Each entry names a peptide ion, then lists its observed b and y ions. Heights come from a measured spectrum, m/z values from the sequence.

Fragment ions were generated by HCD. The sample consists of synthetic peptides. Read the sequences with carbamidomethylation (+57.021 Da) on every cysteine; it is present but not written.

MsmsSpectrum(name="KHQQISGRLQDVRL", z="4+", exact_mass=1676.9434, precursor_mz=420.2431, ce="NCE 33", peak_list=[(132.102, 20, "y1"), (197.614, 70, "b3^2+"), (261.643, 20, "b4^2+"), (266.161, 50, "b2"), (288.203, 20, "y2"), (387.271, 500, "y3"), (394.220, 40, "b3"), (478.785, 170, "y8^2+"), (502.298, 40, "y4"), (517.290, 10, "y13^3+"), (522.301, 999, "y9^2+"), (578.844, 140, "y10^2+"), (630.357, 20, "y5"), (642.873, 20, "y11^2+"), (743.441, 20, "y6")])

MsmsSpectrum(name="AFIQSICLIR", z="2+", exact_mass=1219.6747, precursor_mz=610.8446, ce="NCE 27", peak_list=[(175.119, 110, "y1"), (219.113, 589, "b2"), (288.203, 80, "y2"), (332.197, 170, "b3"), (401.287, 50, "y3"), (445.250, 90, "y7^2+"), (460.255, 50, "b4"), (501.792, 250, "y8^2+"), (547.287, 30, "b5"), (561.318, 280, "y4"), (575.326, 30, "y9^2+"), (674.402, 220, "y5"), (761.434, 999, "y6"), (889.492, 909, "y7"), (1002.576, 370, "y8")])

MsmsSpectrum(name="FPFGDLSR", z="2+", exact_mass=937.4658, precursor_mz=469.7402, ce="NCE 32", peak_list=[(175.119, 50, "y1"), (245.128, 200, "b2"), (262.151, 20, "y2"), (347.680, 20, "y6^2+"), (375.235, 200, "y3"), (396.206, 739, "y7^2+"), (490.262, 60, "y4"), (547.283, 679, "y5"), (677.329, 30, "b6"), (694.352, 999, "y6"), (791.405, 220, "y7")])

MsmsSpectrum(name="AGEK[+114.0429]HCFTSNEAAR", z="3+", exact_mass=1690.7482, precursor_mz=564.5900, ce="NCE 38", peak_list=[(129.066, 150, "b2"), (175.119, 290, "y1"), (246.156, 130, "y2"), (258.108, 30, "b3"), (317.193, 430, "y3"), (319.156, 20, "b5^2+"), (399.172, 30, "b6^2+"), (446.236, 370, "y4"), (472.706, 30, "b7^2+"), (560.279, 470, "y5"), (596.762, 190, "y10^2+"), (637.305, 110, "b5"), (647.311, 999, "y6"), (717.831, 90, "y11^2+"), (748.358, 749, "y7"), (759.326, 20, "b13^2+"), (782.352, 70, "y12^2+"), (797.336, 40, "b6"), (810.863, 60, "y13^2+"), (895.427, 380, "y8"), (944.404, 40, "b7"), (1055.458, 420, "y9"), (1192.516, 170, "y10")])

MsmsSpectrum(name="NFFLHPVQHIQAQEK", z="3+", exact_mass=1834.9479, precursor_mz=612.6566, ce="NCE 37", peak_list=[(147.113, 809, "y1"), (262.119, 829, "b2"), (276.155, 350, "y2"), (404.214, 240, "y3"), (409.187, 999, "b3"), (427.230, 240, "y7^2+"), (475.251, 739, "y4"), (491.259, 280, "y8^2+"), (540.793, 150, "y9^2+"), (560.788, 110, "b9^2+"), (589.320, 949, "y10^2+"), (603.310, 679, "y5"), (617.330, 90, "b10^2+"), (657.849, 360, "y11^2+"), (659.330, 240, "b5"), (681.359, 190, "b11^2+"), (716.394, 619, "y6"), (853.453, 609, "y7"), (855.451, 100, "b7"), (981.511, 270, "y8"), (983.510, 280, "b8"), (1080.580, 90, "y9"), (1177.632, 949, "y10")])

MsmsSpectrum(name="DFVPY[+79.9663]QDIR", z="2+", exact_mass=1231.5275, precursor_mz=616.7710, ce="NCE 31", peak_list=[(175.119, 70, "y1"), (263.103, 480, "b2"), (288.203, 340, "y2"), (362.171, 30, "b3"), (436.189, 799, "y6^2+"), (485.723, 100, "y7^2+"), (531.289, 20, "y4"), (774.318, 50, "y5"), (871.371, 999, "y6"), (970.439, 50, "y7")])

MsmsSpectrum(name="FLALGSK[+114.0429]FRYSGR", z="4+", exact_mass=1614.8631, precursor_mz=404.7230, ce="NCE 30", peak_list=[(175.119, 80, "y1"), (261.160, 90, "b2"), (319.172, 10, "y3"), (319.672, 20, "y5^2+"), (332.197, 40, "b3"), (372.197, 20, "y8^3+"), (391.204, 10, "y9^3+"), (393.206, 150, "y6^2+"), (428.898, 20, "y10^3+"), (482.236, 30, "y4"), (514.275, 60, "y7^2+"), (557.791, 370, "y8^2+"), (586.302, 999, "y9^2+"), (642.844, 300, "y10^2+"), (678.363, 160, "y11^2+")])